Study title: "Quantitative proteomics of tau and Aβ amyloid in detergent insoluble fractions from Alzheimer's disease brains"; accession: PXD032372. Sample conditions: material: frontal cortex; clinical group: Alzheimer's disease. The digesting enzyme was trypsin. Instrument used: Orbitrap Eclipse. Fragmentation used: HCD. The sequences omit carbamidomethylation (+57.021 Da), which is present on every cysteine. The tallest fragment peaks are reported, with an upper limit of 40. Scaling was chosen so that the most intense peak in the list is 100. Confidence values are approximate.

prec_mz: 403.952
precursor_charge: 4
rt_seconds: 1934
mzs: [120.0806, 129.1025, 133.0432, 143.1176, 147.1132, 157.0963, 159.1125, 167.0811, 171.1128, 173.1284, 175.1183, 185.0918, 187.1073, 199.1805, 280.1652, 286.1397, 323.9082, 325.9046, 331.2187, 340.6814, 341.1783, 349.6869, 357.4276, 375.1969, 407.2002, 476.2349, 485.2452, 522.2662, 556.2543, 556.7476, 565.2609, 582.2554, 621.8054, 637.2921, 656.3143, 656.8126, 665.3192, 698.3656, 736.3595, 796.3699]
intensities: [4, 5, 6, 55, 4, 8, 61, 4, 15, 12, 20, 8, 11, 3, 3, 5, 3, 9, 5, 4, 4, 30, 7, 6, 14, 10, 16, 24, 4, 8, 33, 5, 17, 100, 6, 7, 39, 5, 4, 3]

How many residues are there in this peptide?
14 amino acid residues.

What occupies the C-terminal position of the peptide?
That is arginine (R).

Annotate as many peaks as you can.
* 175.1183 = y1
* 331.2187 = y2
* 698.3656 = y5
* 349.6869 = y5^2+
* 407.2002 = y6^2+
* 485.2452 = y8^2+
* 565.2609 = y9^2+
* 621.8054 = y10^2+
* 665.3192 = y11^2+
* 476.2349 = y12^3+
* 357.4276 = y12^4+
* 187.1073 = b2
* 340.6814 = y5-18^2+
* 796.3699 = y6-17
* 556.2543 = y9-18^2+
* 556.7476 = y9-17^2+
* 656.3143 = y11-18^2+
* 159.1125 = a2
* 129.1025 = internal GV-28
* 157.0963 = internal GV
* 167.0811 = internal PS-18
* 185.0918 = internal PS
* 133.0432 = immonium C(cam)
* 656.8126 = y11-18^2+ isotope

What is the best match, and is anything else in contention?
SVPSLCGVDHTERR (99%)